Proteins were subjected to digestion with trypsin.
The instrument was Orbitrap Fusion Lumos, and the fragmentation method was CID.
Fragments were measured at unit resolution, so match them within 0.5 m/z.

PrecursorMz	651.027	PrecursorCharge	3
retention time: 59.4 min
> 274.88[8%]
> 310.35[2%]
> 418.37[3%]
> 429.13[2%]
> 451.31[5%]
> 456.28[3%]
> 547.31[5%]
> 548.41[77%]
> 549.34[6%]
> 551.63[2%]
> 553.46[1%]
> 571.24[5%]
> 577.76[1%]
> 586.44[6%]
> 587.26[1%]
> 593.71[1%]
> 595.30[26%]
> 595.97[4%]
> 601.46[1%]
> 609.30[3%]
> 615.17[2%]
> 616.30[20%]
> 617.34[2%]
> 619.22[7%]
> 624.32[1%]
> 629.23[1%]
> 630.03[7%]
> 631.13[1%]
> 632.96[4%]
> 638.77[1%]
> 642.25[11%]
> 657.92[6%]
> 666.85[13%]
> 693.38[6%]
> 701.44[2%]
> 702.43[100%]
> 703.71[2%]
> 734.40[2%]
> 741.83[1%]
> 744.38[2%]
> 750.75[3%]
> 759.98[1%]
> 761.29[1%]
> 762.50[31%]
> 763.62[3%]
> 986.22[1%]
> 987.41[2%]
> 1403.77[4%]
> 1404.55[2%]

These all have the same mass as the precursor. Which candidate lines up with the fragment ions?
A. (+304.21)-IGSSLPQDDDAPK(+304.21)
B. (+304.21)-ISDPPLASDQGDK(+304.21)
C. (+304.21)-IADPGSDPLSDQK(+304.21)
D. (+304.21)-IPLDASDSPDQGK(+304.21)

A, sequence (+304.21)-IGSSLPQDDDAPK(+304.21).

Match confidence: secure, 99%
Fragment annotation:
702.43: b11^2
548.41: y2
762.50: b5
595.30: y8^2
666.85: b10^2
274.88: y2^2
693.38: b11-H2O^2
657.92: b10-H2O^2
549.34: y2 M+1
586.44: y8-H2O^2
451.31: y1
1403.77: b11
763.62: b5 M+1
418.37: b1
609.30: b9^2
310.35: y3^2
734.40: y4